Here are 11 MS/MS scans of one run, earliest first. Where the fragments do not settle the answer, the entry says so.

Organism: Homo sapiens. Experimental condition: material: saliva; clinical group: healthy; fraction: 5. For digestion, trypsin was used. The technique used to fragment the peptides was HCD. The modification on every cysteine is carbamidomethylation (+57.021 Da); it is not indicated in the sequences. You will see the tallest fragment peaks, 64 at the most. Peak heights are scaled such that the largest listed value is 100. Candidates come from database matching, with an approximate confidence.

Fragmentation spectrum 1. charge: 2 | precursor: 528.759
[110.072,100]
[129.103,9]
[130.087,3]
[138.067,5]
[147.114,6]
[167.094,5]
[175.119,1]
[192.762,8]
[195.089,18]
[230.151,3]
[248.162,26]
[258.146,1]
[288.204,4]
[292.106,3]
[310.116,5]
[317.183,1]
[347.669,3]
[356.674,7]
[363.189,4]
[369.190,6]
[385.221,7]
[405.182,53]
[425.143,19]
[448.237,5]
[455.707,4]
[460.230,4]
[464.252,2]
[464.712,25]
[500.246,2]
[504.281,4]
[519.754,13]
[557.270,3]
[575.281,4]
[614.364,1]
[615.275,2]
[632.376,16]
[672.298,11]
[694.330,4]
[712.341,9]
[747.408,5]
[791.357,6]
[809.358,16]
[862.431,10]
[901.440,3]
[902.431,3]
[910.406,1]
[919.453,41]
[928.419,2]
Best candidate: HGDN(deam)LRDTK
Posterior probability: 99%
Alternatives: none
Cleavages seen: 7 of 8
Annotation:
[110.072,100] immonium H
[129.103,9] y1-H2O
[130.087,3] y1-NH3
[138.067,5] none
[147.114,6] y1
[167.094,5] a2
[175.119,1] none
[192.762,8] none
[195.089,18] b2
[230.151,3] y2-H2O
[248.162,26] y2
[258.146,1] none
[288.204,4] none
[292.106,3] b3-H2O
[310.116,5] b3
[317.183,1] none
[347.669,3] b6^2
[356.674,7] none
[363.189,4] y3
[369.190,6] none
[385.221,7] int N(deam)LR
[405.182,53] b7^2
[425.143,19] b4
[448.237,5] none
[455.707,4] b8^2
[460.230,4] y8^2
[464.252,2] none
[464.712,25] none
[500.246,2] int DN(deam)LR
[504.281,4] none
[519.754,13] prec-H2O^2
[557.270,3] none
[575.281,4] none
[614.364,1] y5-H2O
[615.275,2] none
[632.376,16] y5
[672.298,11] none
[694.330,4] b6
[712.341,9] none
[747.408,5] y6
[791.357,6] none
[809.358,16] b7
[862.431,10] y7
[901.440,3] y8-H2O
[902.431,3] y8-NH3
[910.406,1] b8
[919.453,41] y8
[928.419,2] none

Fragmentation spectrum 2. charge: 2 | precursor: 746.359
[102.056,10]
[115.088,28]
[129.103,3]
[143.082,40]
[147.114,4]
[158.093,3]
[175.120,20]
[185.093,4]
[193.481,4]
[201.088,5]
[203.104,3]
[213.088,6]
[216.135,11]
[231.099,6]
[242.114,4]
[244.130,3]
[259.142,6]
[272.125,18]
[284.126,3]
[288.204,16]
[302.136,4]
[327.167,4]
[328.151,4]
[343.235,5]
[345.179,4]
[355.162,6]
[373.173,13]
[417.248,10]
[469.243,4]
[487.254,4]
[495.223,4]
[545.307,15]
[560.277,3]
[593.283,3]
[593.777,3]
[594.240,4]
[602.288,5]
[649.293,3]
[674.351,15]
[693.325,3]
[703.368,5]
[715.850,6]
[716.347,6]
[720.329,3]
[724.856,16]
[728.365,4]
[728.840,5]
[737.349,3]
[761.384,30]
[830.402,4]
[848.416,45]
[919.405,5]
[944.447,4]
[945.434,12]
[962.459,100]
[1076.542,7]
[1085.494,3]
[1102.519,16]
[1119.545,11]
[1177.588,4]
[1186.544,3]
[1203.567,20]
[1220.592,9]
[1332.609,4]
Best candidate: AAETR(cit)NSSEQELR
Posterior probability: 99%
Alternatives: none
Cleavages seen: 11 of 12
Annotation:
[102.056,10] immonium E
[115.088,28] a2
[129.103,3] none
[143.082,40] b2
[147.114,4] none
[158.093,3] y1-NH3
[175.120,20] y1
[185.093,4] none
[193.481,4] none
[201.088,5] int AE
[203.104,3] int ET-CO
[213.088,6] int ET-H2O
[216.135,11] none
[231.099,6] int ET
[242.114,4] none
[244.130,3] a3
[259.142,6] int TR(cit)
[272.125,18] b3
[284.126,3] int AET-H2O
[288.204,16] y2
[302.136,4] int AET
[327.167,4] none
[328.151,4] none
[343.235,5] none
[345.179,4] a4
[355.162,6] b4-H2O
[373.173,13] b4
[417.248,10] y3
[469.243,4] none
[487.254,4] none
[495.223,4] none
[545.307,15] y4
[560.277,3] y9^2
[593.283,3] none
[593.777,3] none
[594.240,4] none
[602.288,5] y10-NH3^2
[649.293,3] none
[674.351,15] y5
[693.325,3] none
[703.368,5] none
[715.850,6] none
[716.347,6] none
[720.329,3] none
[724.856,16] none
[728.365,4] none
[728.840,5] none
[737.349,3] prec-H2O^2
[761.384,30] y6
[830.402,4] y7-H2O
[848.416,45] y7
[919.405,5] none
[944.447,4] y8-H2O
[945.434,12] y8-NH3
[962.459,100] y8
[1076.542,7] none
[1085.494,3] none
[1102.519,16] y9-NH3
[1119.545,11] y9
[1177.588,4] none
[1186.544,3] none
[1203.567,20] y10-NH3
[1220.592,9] y10
[1332.609,4] y11-NH3

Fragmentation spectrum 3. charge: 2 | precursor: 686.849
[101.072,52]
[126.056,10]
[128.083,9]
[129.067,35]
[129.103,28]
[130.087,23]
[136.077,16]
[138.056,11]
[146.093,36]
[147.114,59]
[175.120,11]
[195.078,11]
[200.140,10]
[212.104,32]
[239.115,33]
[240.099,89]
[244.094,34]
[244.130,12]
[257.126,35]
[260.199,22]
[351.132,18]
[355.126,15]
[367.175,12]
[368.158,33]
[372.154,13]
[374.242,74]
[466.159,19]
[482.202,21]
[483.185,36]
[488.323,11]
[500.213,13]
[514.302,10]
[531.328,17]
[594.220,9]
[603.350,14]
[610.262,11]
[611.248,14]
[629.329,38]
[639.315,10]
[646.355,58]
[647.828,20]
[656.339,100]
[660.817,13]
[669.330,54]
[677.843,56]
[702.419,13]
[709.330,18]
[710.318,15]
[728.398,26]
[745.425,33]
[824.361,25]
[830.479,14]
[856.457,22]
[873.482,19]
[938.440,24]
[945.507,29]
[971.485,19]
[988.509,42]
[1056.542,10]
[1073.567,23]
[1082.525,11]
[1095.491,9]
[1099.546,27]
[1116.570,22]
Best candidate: QQQDQVDRN(deam)IK
Posterior probability: 95%
Alternatives: none
Cleavages seen: 8 of 10
Annotation:
[101.072,52] a1
[126.056,10] none
[128.083,9] none
[129.067,35] none
[129.103,28] y1-H2O
[130.087,23] y1-NH3
[136.077,16] none
[138.056,11] none
[146.093,36] none
[147.114,59] y1
[175.120,11] none
[195.078,11] none
[200.140,10] none
[212.104,32] none
[239.115,33] b2-H2O
[240.099,89] b2-NH3
[244.094,34] int QD
[244.130,12] none
[257.126,35] b2
[260.199,22] y2
[351.132,18] none
[355.126,15] none
[367.175,12] b3-H2O
[368.158,33] b3-NH3
[372.154,13] int QQD
[374.242,74] none
[466.159,19] none
[482.202,21] b4-H2O
[483.185,36] b4-NH3
[488.323,11] none
[500.213,13] b4
[514.302,10] y4-NH3
[531.328,17] y4
[594.220,9] none
[603.350,14] none
[610.262,11] b5-H2O
[611.248,14] b5-NH3
[629.329,38] y5-NH3
[639.315,10] none
[646.355,58] y5
[647.828,20] none
[656.339,100] none
[660.817,13] none
[669.330,54] none
[677.843,56] prec-H2O^2
[702.419,13] none
[709.330,18] b6-H2O
[710.318,15] b6-NH3
[728.398,26] y6-NH3
[745.425,33] y6
[824.361,25] b7-H2O
[830.479,14] none
[856.457,22] y7-NH3
[873.482,19] y7
[938.440,24] none
[945.507,29] none
[971.485,19] y8-NH3
[988.509,42] y8
[1056.542,10] none
[1073.567,23] none
[1082.525,11] none
[1095.491,9] b9-H2O
[1099.546,27] y9-NH3
[1116.570,22] y9

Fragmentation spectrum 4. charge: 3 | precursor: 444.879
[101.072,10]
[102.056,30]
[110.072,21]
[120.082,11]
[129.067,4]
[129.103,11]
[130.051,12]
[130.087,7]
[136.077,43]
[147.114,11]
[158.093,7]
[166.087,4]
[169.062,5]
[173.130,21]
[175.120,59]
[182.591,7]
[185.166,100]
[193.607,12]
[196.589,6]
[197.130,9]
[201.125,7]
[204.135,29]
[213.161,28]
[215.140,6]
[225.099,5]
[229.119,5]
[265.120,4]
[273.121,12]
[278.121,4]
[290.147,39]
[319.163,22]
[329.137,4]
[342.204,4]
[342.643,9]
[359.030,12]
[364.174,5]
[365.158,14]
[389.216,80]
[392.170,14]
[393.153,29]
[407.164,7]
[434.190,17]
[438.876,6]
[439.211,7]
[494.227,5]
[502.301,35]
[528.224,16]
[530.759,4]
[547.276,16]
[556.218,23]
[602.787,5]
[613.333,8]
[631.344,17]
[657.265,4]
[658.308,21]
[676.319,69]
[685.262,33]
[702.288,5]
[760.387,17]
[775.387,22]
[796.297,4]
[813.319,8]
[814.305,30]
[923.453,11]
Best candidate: QGSHYEQ(deam)LVDR
Posterior probability: 99%
Alternatives: none
Cleavages seen: 9 of 10
Annotation:
[101.072,10] a1
[102.056,30] immonium E
[110.072,21] immonium H
[120.082,11] none
[129.067,4] none
[129.103,11] none
[130.051,12] none
[130.087,7] none
[136.077,43] immonium Y
[147.114,11] none
[158.093,7] a2
[166.087,4] none
[169.062,5] b2-NH3
[173.130,21] none
[175.120,59] y1
[182.591,7] none
[185.166,100] int LV-CO
[193.607,12] none
[196.589,6] b4-H2O^2
[197.130,9] none
[201.125,7] none
[204.135,29] none
[213.161,28] int LV
[215.140,6] none
[225.099,5] int SH
[229.119,5] none
[265.120,4] none
[273.121,12] b3
[278.121,4] b5-H2O^2
[290.147,39] y2
[319.163,22] none
[329.137,4] none
[342.204,4] int Q(deam)LV
[342.643,9] b6-H2O^2
[359.030,12] none
[364.174,5] none
[365.158,14] none
[389.216,80] y3
[392.170,14] b4-H2O
[393.153,29] b4-NH3
[407.164,7] b7-H2O^2
[434.190,17] none
[438.876,6] prec-H2O^3
[439.211,7] prec-H2O^3 iso1
[494.227,5] none
[502.301,35] y4
[528.224,16] none
[530.759,4] y8^2
[547.276,16] none
[556.218,23] b5-NH3
[602.787,5] y10^2
[613.333,8] y5-H2O
[631.344,17] y5
[657.265,4] none
[658.308,21] none
[676.319,69] none
[685.262,33] b6-NH3
[702.288,5] b6
[760.387,17] y6
[775.387,22] none
[796.297,4] none
[813.319,8] b7-H2O
[814.305,30] b7-NH3
[923.453,11] y7

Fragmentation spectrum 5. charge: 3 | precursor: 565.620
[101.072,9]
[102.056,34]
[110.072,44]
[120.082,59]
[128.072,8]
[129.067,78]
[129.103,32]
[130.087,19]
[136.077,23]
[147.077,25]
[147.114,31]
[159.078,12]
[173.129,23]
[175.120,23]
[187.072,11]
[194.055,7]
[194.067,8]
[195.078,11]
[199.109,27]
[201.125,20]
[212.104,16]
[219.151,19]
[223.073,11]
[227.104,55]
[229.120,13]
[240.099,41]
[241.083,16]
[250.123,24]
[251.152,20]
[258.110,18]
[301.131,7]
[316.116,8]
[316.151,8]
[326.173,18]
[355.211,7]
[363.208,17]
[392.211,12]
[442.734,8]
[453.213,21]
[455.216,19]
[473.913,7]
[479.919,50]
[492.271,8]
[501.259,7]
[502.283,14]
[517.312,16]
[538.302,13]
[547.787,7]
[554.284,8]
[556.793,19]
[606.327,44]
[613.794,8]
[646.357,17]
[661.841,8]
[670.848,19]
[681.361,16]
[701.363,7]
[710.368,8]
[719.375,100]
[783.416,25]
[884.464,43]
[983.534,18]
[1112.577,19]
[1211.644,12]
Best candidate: QQ(deam)PEVEVTHETLQR
Posterior probability: 50%
Alternatives: Q(deam)QPEVEVTHETLQR (50%)
Same sequence; the site is what is uncertain.
Annotation, assuming the first:
[101.072,9] a1
[102.056,34] immonium E
[110.072,44] immonium H
[120.082,59] none
[128.072,8] none
[129.067,78] none
[129.103,32] none
[130.087,19] none
[136.077,23] none
[147.077,25] none
[147.114,31] none
[159.078,12] none
[173.129,23] none
[175.120,23] y1
[187.072,11] none
[194.055,7] none
[194.067,8] none
[195.078,11] none
[199.109,27] none
[201.125,20] none
[212.104,16] none
[219.151,19] none
[223.073,11] none
[227.104,55] none
[229.120,13] none
[240.099,41] b2-H2O
[241.083,16] b2-NH3
[250.123,24] none
[251.152,20] none
[258.110,18] b2
[301.131,7] none
[316.116,8] none
[316.151,8] none
[326.173,18] int PEV
[355.211,7] none
[363.208,17] none
[392.211,12] y6^2
[442.734,8] y7^2
[453.213,21] none
[455.216,19] int Q(deam)PEV
[473.913,7] none
[479.919,50] y12^3
[492.271,8] y8^2
[501.259,7] none
[502.283,14] none
[517.312,16] y4
[538.302,13] none
[547.787,7] y9-H2O^2
[554.284,8] int PEVEV
[556.793,19] y9^2
[606.327,44] y10^2
[613.794,8] none
[646.357,17] y5
[661.841,8] y11-H2O^2
[670.848,19] y11^2
[681.361,16] none
[701.363,7] none
[710.368,8] y12-H2O^2
[719.375,100] y12^2
[783.416,25] y6
[884.464,43] y7
[983.534,18] y8
[1112.577,19] y9
[1211.644,12] y10

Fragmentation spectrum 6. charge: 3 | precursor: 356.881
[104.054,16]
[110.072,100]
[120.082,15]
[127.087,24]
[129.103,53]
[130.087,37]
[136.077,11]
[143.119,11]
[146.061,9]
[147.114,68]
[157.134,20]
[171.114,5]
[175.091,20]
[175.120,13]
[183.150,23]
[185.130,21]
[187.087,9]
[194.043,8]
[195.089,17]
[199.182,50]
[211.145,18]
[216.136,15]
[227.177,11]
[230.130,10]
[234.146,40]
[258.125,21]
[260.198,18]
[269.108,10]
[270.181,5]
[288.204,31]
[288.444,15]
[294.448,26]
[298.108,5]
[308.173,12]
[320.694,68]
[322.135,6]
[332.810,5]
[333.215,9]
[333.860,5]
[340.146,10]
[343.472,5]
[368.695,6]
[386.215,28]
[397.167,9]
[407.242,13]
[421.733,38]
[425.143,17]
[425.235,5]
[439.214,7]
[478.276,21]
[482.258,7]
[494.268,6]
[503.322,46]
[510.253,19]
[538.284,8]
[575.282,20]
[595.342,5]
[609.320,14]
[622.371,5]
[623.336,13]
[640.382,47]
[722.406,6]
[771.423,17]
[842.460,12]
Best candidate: ILAMHGLVSK
Posterior probability: 99%
Alternatives: none
Cleavages seen: 9 of 9
Annotation:
[104.054,16] immonium M
[110.072,100] immonium H
[120.082,15] none
[127.087,24] none
[129.103,53] y1-H2O
[130.087,37] y1-NH3
[136.077,11] none
[143.119,11] int GL-CO
[146.061,9] none
[147.114,68] y1
[157.134,20] int LA-CO
[171.114,5] int GL
[175.091,20] none
[175.120,13] none
[183.150,23] none
[185.130,21] int LA
[187.087,9] none
[194.043,8] none
[195.089,17] int HG
[199.182,50] a2
[211.145,18] none
[216.136,15] y2-H2O
[227.177,11] b2
[230.130,10] none
[234.146,40] y2
[258.125,21] none
[260.198,18] none
[269.108,10] int MH
[270.181,5] int GLV
[288.204,31] none
[288.444,15] none
[294.448,26] none
[298.108,5] none
[308.173,12] int HGL
[320.694,68] y6^2
[322.135,6] none
[332.810,5] none
[333.215,9] y3
[333.860,5] none
[340.146,10] int AMH
[343.472,5] none
[368.695,6] none
[386.215,28] y7^2
[397.167,9] int AMHG
[407.242,13] int HGLV
[421.733,38] y8^2
[425.143,17] none
[425.235,5] none
[439.214,7] int MHGL
[478.276,21] y9^2
[482.258,7] none
[494.268,6] none
[503.322,46] y5
[510.253,19] none
[538.284,8] none
[575.282,20] none
[595.342,5] a6
[609.320,14] none
[622.371,5] y6-H2O
[623.336,13] b6
[640.382,47] y6
[722.406,6] none
[771.423,17] y7
[842.460,12] y8

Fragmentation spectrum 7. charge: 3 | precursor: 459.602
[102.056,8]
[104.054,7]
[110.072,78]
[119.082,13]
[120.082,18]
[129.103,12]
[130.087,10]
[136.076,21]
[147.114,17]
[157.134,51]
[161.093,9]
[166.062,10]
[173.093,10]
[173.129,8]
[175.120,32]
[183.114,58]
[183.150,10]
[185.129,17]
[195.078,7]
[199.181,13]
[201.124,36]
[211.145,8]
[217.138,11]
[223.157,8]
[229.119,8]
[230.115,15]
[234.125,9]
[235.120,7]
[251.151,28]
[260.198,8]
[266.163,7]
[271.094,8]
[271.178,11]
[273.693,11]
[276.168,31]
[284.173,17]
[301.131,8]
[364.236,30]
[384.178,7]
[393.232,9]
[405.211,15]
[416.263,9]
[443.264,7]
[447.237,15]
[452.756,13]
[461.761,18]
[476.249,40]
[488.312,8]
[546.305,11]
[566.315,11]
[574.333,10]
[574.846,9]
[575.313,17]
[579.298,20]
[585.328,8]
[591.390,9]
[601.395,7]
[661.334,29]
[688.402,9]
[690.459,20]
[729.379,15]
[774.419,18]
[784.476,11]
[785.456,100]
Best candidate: EVLLHPLVAETR
Posterior probability: 99%
Alternatives: none
Cleavages seen: 9 of 11
Annotation:
[102.056,8] a1
[104.054,7] none
[110.072,78] immonium H
[119.082,13] none
[120.082,18] none
[129.103,12] none
[130.087,10] none
[136.076,21] none
[147.114,17] none
[157.134,51] none
[161.093,9] none
[166.062,10] none
[173.093,10] none
[173.129,8] none
[175.120,32] y1
[183.114,58] none
[183.150,10] int PL-CO
[185.129,17] none
[195.078,7] none
[199.181,13] none
[201.124,36] a2
[211.145,8] int PL
[217.138,11] none
[223.157,8] int LH-CO
[229.119,8] b2
[230.115,15] y4-NH3^2
[234.125,9] none
[235.120,7] int HP
[251.151,28] int LH
[260.198,8] none
[266.163,7] none
[271.094,8] none
[271.178,11] none
[273.693,11] none
[276.168,31] y2
[284.173,17] none
[301.131,8] none
[364.236,30] int LLH
[384.178,7] none
[393.232,9] y7^2
[405.211,15] y3
[416.263,9] none
[443.264,7] none
[447.237,15] none
[452.756,13] y8-H2O^2
[461.761,18] y8^2
[476.249,40] y4
[488.312,8] none
[546.305,11] none
[566.315,11] none
[574.333,10] b5-H2O
[574.846,9] y10^2
[575.313,17] y5
[579.298,20] none
[585.328,8] none
[591.390,9] none
[601.395,7] none
[661.334,29] none
[688.402,9] y6
[690.459,20] none
[729.379,15] none
[774.419,18] none
[784.476,11] b7-H2O
[785.456,100] y7

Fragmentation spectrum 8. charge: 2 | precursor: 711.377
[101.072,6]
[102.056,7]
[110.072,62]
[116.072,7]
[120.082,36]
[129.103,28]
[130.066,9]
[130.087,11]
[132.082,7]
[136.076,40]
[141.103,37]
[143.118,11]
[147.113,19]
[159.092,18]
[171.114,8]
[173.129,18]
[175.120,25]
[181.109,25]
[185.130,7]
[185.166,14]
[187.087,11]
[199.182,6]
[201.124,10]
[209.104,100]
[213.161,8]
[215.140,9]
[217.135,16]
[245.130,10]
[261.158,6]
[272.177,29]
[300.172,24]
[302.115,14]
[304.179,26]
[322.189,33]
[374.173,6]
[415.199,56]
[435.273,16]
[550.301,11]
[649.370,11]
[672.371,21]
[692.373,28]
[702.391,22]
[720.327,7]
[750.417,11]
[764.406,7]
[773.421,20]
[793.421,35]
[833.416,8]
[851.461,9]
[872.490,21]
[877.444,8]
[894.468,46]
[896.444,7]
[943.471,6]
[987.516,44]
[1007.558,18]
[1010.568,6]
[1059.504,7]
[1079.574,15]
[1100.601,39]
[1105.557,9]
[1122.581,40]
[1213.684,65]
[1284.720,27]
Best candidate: HALLDVTPN(deam)AVDR
Posterior probability: 99%
Alternatives: none
Cleavages seen: 7 of 12
Annotation:
[101.072,6] none
[102.056,7] none
[110.072,62] immonium H
[116.072,7] none
[120.082,36] none
[129.103,28] none
[130.066,9] none
[130.087,11] none
[132.082,7] none
[136.076,40] none
[141.103,37] none
[143.118,11] none
[147.113,19] none
[159.092,18] none
[171.114,8] none
[173.129,18] none
[175.120,25] y1
[181.109,25] a2
[185.130,7] none
[185.166,14] none
[187.087,11] none
[199.182,6] none
[201.124,10] none
[209.104,100] b2
[213.161,8] none
[215.140,9] none
[217.135,16] none
[245.130,10] none
[261.158,6] none
[272.177,29] none
[300.172,24] none
[302.115,14] none
[304.179,26] b3-H2O
[322.189,33] b3
[374.173,6] none
[415.199,56] none
[435.273,16] b4
[550.301,11] b5
[649.370,11] b6
[672.371,21] none
[692.373,28] none
[702.391,22] none
[720.327,7] none
[750.417,11] b7
[764.406,7] none
[773.421,20] none
[793.421,35] none
[833.416,8] none
[851.461,9] none
[872.490,21] none
[877.444,8] none
[894.468,46] none
[896.444,7] none
[943.471,6] none
[987.516,44] none
[1007.558,18] none
[1010.568,6] none
[1059.504,7] none
[1079.574,15] none
[1100.601,39] none
[1105.557,9] none
[1122.581,40] none
[1213.684,65] none
[1284.720,27] none

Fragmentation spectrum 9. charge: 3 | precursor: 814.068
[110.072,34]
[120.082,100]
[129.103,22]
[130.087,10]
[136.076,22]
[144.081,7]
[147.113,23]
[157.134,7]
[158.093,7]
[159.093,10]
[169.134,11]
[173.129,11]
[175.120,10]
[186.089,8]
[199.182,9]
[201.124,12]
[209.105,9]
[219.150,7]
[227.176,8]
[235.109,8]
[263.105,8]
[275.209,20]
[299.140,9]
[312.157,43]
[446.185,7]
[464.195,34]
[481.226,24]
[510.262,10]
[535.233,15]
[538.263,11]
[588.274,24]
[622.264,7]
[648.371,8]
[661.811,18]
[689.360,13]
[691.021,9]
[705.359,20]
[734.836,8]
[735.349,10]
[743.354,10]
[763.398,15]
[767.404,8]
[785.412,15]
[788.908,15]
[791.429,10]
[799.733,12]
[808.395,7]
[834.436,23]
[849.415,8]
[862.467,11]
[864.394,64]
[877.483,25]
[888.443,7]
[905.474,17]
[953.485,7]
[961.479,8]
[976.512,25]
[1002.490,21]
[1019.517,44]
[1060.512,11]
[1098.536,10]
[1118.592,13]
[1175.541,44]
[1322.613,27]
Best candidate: YYHASLEPVDFVNAADESR(cit)KK
Posterior probability: 99%
Alternatives: none
Cleavages seen: 17 of 20
Annotation:
[110.072,34] immonium H
[120.082,100] immonium F
[129.103,22] y1-H2O
[130.087,10] y1-NH3
[136.076,22] immonium Y
[144.081,7] none
[147.113,23] y1
[157.134,7] none
[158.093,7] int NA-CO
[159.093,10] none
[169.134,11] none
[173.129,11] int SL-CO
[175.120,10] none
[186.089,8] int NA
[199.182,9] none
[201.124,12] int SL
[209.105,9] int HA
[219.150,7] none
[227.176,8] none
[235.109,8] int DF-CO
[263.105,8] int DF
[275.209,20] y2
[299.140,9] a2
[312.157,43] int PVD
[446.185,7] b3-H2O
[464.195,34] b3
[481.226,24] b8^2
[510.262,10] y9^2
[535.233,15] b4
[538.263,11] none
[588.274,24] b10^2
[622.264,7] b5
[648.371,8] y5
[661.811,18] b11^2
[689.360,13] none
[691.021,9] none
[705.359,20] y19^3
[734.836,8] none
[735.349,10] b6
[743.354,10] none
[763.398,15] y6
[767.404,8] none
[785.412,15] none
[788.908,15] y14^2
[791.429,10] none
[799.733,12] none
[808.395,7] prec-NH3^3
[834.436,23] y7
[849.415,8] none
[862.467,11] none
[864.394,64] b7
[877.483,25] none
[888.443,7] y8-NH3
[905.474,17] y8
[953.485,7] y17^2
[961.479,8] none
[976.512,25] none
[1002.490,21] y9-NH3
[1019.517,44] y9
[1060.512,11] b9
[1098.536,10] none
[1118.592,13] y10
[1175.541,44] b10
[1322.613,27] b11

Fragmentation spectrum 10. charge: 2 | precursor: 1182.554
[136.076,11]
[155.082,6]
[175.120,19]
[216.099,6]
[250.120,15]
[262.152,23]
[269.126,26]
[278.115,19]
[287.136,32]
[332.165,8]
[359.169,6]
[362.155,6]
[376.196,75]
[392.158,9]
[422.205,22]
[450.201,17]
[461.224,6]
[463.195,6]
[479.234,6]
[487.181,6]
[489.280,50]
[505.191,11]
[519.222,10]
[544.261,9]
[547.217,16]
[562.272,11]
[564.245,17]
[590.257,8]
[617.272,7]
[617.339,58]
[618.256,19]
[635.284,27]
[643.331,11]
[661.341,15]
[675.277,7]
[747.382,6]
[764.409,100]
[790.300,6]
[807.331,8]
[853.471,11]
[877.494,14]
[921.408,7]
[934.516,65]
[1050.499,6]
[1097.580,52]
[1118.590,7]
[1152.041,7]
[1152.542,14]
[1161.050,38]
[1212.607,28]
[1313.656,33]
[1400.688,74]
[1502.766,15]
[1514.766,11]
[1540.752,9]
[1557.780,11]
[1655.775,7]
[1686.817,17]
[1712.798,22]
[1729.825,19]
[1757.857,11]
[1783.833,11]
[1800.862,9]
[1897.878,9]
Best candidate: ATNYNAGDR(cit)STDYGIFQINSR
Posterior probability: 99%
Alternatives: none
Cleavages seen: 17 of 20
Annotation:
[136.076,11] immonium Y
[155.082,6] b2-H2O
[175.120,19] y1
[216.099,6] int TN
[250.120,15] int NY-CO
[262.152,23] y2
[269.126,26] b3-H2O
[278.115,19] int NY
[287.136,32] b3
[332.165,8] none
[359.169,6] y3-NH3
[362.155,6] none
[376.196,75] y3
[392.158,9] int NYN
[422.205,22] a4
[450.201,17] b4
[461.224,6] none
[463.195,6] int NYNA
[479.234,6] none
[487.181,6] none
[489.280,50] y4
[505.191,11] none
[519.222,10] none
[544.261,9] none
[547.217,16] b5-NH3
[562.272,11] none
[564.245,17] b5
[590.257,8] none
[617.272,7] b6-H2O
[617.339,58] y5
[618.256,19] b6-NH3
[635.284,27] b6
[643.331,11] none
[661.341,15] none
[675.277,7] b7-NH3
[747.382,6] y6-NH3
[764.409,100] y6
[790.300,6] b8-NH3
[807.331,8] b8
[853.471,11] none
[877.494,14] y7
[921.408,7] none
[934.516,65] y8
[1050.499,6] none
[1097.580,52] y9
[1118.590,7] none
[1152.041,7] none
[1152.542,14] none
[1161.050,38] none
[1212.607,28] y10
[1313.656,33] y11
[1400.688,74] y12
[1502.766,15] none
[1514.766,11] none
[1540.752,9] y13-NH3
[1557.780,11] y13
[1655.775,7] y14-NH3
[1686.817,17] none
[1712.798,22] y15-NH3
[1729.825,19] y15
[1757.857,11] none
[1783.833,11] y16-NH3
[1800.862,9] y16
[1897.878,9] y17-NH3

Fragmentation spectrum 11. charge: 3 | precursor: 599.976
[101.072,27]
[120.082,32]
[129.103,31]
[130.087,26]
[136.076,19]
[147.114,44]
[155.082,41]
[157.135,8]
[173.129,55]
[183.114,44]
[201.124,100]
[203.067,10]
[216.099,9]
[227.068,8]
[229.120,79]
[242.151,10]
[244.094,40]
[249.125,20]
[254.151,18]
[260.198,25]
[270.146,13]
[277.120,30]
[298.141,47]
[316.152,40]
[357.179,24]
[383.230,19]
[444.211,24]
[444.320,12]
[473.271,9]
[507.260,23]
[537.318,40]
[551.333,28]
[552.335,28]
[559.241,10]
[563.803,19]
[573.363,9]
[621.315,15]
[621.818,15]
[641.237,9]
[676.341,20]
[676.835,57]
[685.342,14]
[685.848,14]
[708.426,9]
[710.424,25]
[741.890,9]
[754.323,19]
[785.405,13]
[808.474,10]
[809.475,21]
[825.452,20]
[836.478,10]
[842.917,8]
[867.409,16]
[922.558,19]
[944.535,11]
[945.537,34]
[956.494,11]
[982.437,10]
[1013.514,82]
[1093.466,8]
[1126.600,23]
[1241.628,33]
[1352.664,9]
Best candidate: LDSLQDIGMDHQ(deam)ALLK
Posterior probability: 99%
Alternatives: none
Cleavages seen: 14 of 15
Annotation:
[101.072,27] immonium Q
[120.082,32] none
[129.103,31] y1-H2O
[130.087,26] y1-NH3
[136.076,19] none
[147.114,44] y1
[155.082,41] none
[157.135,8] none
[173.129,55] none
[183.114,44] none
[201.124,100] a2
[203.067,10] int DS
[216.099,9] int QD-CO
[227.068,8] none
[229.120,79] b2
[242.151,10] int LQ
[244.094,40] int QD
[249.125,20] none
[254.151,18] none
[260.198,25] y2
[270.146,13] none
[277.120,30] none
[298.141,47] b3-H2O
[316.152,40] b3
[357.179,24] int LQD
[383.230,19] none
[444.211,24] int DSLQ
[444.320,12] y4
[473.271,9] none
[507.260,23] y9^2
[537.318,40] none
[551.333,28] none
[552.335,28] none
[559.241,10] none
[563.803,19] y10^2
[573.363,9] y5
[621.315,15] y11^2
[621.818,15] y11^2 iso1
[641.237,9] none
[676.341,20] y12-H2O^2
[676.835,57] y12-NH3^2
[685.342,14] y12^2
[685.848,14] y12^2 iso1
[708.426,9] none
[710.424,25] y6
[741.890,9] y13^2
[754.323,19] none
[785.405,13] b7
[808.474,10] none
[809.475,21] none
[825.452,20] y7
[836.478,10] none
[842.917,8] y15^2
[867.409,16] none
[922.558,19] none
[944.535,11] none
[945.537,34] none
[956.494,11] y8
[982.437,10] none
[1013.514,82] y9
[1093.466,8] none
[1126.600,23] y10
[1241.628,33] y11
[1352.664,9] y12-NH3